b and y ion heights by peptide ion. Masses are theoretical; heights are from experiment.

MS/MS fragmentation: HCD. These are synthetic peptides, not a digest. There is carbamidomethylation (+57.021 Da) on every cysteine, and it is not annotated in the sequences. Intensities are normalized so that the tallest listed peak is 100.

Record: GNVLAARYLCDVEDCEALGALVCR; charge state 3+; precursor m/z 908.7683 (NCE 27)
136.074 14 Imm-Y
172.072 6 b2
175.119 9 y1
271.140 11 b3
335.150 18 y2
434.218 19 y3
547.302 21 y4
617.306 8 b11 2+
618.339 15 y5
666.840 9 b12 2+
675.361 100 y6
682.399 6 b7
731.361 4 b13 2+
788.445 41 y7
859.482 23 y8
868.890 5 b15 2+
958.547 20 b9
968.930 11 b17 2+
988.524 15 y9
1118.578 10 b10
1135.522 4 y19 2+
1148.555 11 y10
1171.040 8 y20 2+
1227.582 7 y21 2+
1233.604 11 b11
1263.582 13 y11
1332.673 11 b12
1392.625 6 y12
1461.715 11 b13
1576.742 5 b14

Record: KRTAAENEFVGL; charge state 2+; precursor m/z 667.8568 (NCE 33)
132.102 21 y1
189.123 50 y2
285.203 4 b2
288.192 20 y3
329.188 3 b6 2+
386.209 18 b7 2+
386.251 1 b3
435.260 2 y4
450.730 100 b8 2+
457.288 8 b4
524.265 94 b9 2+
528.325 15 b5
573.799 26 b10 2+
602.309 7 b11 2+
657.368 29 b6
771.411 20 b7
900.453 72 b8
1047.522 55 b9
1146.590 8 b10
1203.612 4 b11

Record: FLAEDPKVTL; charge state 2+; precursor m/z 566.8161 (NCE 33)
132.102 10 y1
261.160 61 b2
332.197 10 b3
460.313 6 y4
461.239 2 b4
557.366 100 y5
576.266 5 b5
672.393 11 y6
801.435 10 y7
872.472 56 y8
900.483 5 b8
985.556 8 y9
1001.530 2 b9

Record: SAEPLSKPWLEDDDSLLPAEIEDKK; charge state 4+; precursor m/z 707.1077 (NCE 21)
159.076 28 b2
275.208 2 y2
288.119 23 b3
465.251 6 y8 2+
521.793 1 y9 2+
621.851 1 y11 2+
679.364 1 y12 2+
705.016 1 y18 3+
736.878 2 y13 2+
747.714 2 y19 3+
776.725 7 y20 3+
794.391 6 y14 2+
814.420 4 y21 3+
846.771 100 y22 3+
858.912 8 y15 2+
889.785 9 y23 3+
929.494 9 y8
1057.020 2 y18 2+

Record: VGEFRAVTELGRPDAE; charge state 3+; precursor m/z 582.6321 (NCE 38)
148.060 17 y1
157.097 14 b2
219.098 3 y2
286.140 4 b3
295.158 1 b5 2+
330.677 2 b6 2+
431.177 20 y4
433.208 2 b4
580.309 2 b11 2+
587.278 2 y5
589.309 7 b5
644.300 57 y6
658.359 4 b12 2+
660.346 19 b6
730.878 38 y13 2+
757.384 42 y7
759.415 16 b7
764.399 17 b14 2+
795.400 22 y14 2+
823.910 100 y15 2+
860.462 6 b8
886.427 16 y8
987.474 18 y9
989.505 15 b9
1086.543 3 y10
1157.580 6 y11